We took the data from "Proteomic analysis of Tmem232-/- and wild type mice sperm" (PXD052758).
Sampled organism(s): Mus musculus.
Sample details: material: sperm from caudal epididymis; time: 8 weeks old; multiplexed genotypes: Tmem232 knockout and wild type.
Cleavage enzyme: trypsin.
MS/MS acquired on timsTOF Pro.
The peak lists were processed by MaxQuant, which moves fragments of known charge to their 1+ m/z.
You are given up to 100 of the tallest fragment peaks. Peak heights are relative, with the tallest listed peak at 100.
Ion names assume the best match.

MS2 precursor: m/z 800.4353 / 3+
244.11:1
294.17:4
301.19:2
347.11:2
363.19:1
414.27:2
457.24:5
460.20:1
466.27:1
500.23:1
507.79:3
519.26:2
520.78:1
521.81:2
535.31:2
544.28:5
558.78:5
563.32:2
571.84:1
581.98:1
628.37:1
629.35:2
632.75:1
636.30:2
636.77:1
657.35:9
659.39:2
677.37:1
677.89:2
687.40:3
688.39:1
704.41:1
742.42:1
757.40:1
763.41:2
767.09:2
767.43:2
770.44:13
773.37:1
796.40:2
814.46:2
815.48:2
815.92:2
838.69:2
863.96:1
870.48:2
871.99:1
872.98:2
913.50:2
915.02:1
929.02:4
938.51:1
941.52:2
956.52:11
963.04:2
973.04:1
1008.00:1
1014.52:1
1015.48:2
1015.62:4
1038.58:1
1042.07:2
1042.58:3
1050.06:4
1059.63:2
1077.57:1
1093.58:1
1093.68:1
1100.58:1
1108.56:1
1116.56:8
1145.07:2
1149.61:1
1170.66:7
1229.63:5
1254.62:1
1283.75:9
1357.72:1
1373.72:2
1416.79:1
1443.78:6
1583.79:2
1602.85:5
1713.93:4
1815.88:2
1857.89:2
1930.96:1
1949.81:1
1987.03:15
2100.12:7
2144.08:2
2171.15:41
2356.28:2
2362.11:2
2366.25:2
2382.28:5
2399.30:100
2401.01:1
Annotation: 457.24 y3+ +YFK, 544.28 y4+ +S, 657.35 y5+ +L, 770.44 y6+ +I, 956.52 y7+ +W, 1116.56 y8+ +C(cam), 558.78 y8++, 1229.63 y9+ +L, 1357.72 y10+ +Q, 913.50 y14++, 1050.06 y16++ +LC(cam), 1149.61 y18++ +KA, 301.19 b3+ +TKA, 414.27 b4+ +L, 687.40 b6+ +C(cam)I, 815.48 b7+ +K, 521.81 b9++ +NI, 1170.66 b10+ +Q, 1283.75 b11+ +L, 1443.78 b12+ +C(cam), 871.99 b14++ +WI, 938.51 y7-H2O+, 963.04 b16-H2O++, 659.39 a6+, 2399.30 precursor+, 460.20 int. LC(cam)W
Assignment: TKALC(cam)IKNIQLC(cam)WILSYFK - 0.99
Formula: C112H179N27O27S2
Monoisotopic mass: 2398.2905 Da
Error: -2.7 ppm
Backbone bonds with an ion: 14 of 18
From protein: Serine protease inhibitor Kazal-type 8 (Spink8, Q09TK9)
Position in protein: 40-58
Taxon: Mus musculus
Measured neutral mass: 2398.284 Da